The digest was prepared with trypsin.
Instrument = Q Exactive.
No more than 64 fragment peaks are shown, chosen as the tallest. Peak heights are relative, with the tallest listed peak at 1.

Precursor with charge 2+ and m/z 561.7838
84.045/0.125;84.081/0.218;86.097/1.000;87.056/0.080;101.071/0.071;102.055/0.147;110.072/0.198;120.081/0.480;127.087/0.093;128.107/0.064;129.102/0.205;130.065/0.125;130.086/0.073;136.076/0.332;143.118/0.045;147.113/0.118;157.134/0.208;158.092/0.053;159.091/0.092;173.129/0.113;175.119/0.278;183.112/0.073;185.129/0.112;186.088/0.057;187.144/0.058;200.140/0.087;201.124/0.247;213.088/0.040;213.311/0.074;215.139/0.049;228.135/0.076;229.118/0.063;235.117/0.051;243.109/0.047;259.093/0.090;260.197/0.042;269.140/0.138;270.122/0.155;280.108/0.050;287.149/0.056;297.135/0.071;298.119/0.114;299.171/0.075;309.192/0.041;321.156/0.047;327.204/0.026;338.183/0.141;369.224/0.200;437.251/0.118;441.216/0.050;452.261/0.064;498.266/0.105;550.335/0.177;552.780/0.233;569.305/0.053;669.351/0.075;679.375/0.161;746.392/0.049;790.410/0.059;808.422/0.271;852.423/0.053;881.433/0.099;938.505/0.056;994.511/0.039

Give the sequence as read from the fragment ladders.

The uncharged mass of the precursor at m/z 561.7838 (2+) is 1121.553 Da.

Start at 19.018 (water plus a proton) and follow the y series from the C-terminus:
y1 175.119: +156.101 = R
y2 338.183: +163.064 = Y
y3 437.251: +99.068 = V
y4 550.335: +113.084 = L/I
y5 679.375: +129.040 = E
y6 808.422: +129.047 = E
Gap between the last y ion and the whole peptide (MH+): 314.14 = tentatively Q + W, order unknown

What the steps support is [314.14 Da]EELVYR; they leave the rest open. I and L are not distinguished.

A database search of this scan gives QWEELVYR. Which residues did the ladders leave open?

314.14 Da is QW, whose residues add up to 314.138.
Whole peptide: calculated 1121.551 Da, measured 1121.553.

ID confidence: 0.99
Peak annotations: [(175.119, "y1"), (338.183, "y2"), (437.251, "y3"), (550.335, "y4"), (679.375, "y5"), (808.422, "y6"), (158.092, "y1-NH3"), (321.156, "y2-NH3"), (790.410, "y6-H2O"), (297.135, "b2-H2O"), (298.119, "b2-NH3"), (101.071, "a1"), (287.149, "a2"), (552.780, "precursor-H2O++"), (259.093, "int(EE)"), (84.045, "imm. E-H2O"), (86.097, "imm. L/I"), (102.055, "imm. E"), (136.076, "imm. Y"), (159.091, "imm. W")]